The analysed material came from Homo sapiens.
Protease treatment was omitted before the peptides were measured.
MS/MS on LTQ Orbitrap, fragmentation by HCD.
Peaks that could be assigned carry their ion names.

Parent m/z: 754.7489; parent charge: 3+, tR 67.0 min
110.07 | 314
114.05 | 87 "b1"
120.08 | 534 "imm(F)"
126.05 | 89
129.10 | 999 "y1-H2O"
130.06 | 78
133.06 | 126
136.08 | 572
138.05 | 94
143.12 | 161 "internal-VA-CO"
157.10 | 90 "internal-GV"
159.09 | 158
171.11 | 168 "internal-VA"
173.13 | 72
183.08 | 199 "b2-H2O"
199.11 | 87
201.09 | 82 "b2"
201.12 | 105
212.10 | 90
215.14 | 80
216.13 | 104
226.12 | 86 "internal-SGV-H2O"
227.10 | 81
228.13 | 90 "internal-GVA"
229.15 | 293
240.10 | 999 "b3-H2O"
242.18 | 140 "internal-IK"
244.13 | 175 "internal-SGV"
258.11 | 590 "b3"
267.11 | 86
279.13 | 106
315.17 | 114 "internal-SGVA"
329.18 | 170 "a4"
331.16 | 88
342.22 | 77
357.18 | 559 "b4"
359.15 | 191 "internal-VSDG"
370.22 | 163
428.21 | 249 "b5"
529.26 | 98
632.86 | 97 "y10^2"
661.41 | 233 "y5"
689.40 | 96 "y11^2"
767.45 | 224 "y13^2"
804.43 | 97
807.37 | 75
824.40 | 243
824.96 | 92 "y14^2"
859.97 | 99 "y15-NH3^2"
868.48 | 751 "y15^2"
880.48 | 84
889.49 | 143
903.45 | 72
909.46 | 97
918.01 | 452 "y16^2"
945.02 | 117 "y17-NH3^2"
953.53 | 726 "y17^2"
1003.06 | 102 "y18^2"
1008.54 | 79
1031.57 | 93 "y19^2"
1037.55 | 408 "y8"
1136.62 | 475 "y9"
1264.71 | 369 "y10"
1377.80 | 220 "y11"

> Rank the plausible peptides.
{"(ac)-ASGVAVSDGVIKVFNDMKVRK": "99%"}

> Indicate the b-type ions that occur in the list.
b1, b2, b3, b4 and b5.